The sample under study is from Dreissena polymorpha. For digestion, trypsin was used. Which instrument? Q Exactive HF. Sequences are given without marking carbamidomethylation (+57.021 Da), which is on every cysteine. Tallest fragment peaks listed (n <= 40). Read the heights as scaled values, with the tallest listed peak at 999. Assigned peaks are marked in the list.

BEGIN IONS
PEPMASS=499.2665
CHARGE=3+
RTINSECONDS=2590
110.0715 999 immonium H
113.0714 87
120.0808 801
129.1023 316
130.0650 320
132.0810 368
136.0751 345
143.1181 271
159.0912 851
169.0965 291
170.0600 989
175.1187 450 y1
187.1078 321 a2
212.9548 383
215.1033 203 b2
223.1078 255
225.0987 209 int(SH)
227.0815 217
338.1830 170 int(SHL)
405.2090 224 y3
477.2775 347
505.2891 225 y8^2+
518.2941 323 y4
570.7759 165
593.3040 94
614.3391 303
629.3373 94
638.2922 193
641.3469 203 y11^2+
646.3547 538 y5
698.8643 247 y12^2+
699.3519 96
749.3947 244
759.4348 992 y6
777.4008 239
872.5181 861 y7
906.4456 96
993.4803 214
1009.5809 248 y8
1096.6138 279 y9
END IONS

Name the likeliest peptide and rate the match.
1. VDGQSHLIQLTER (confidence 0.99)
Another precursor seems to contribute: WGLFSEYHSSRK [z=3] - 477.2775 y4; 614.3391 y5; 777.4008 y6; 906.4456 y7; 993.4803 y8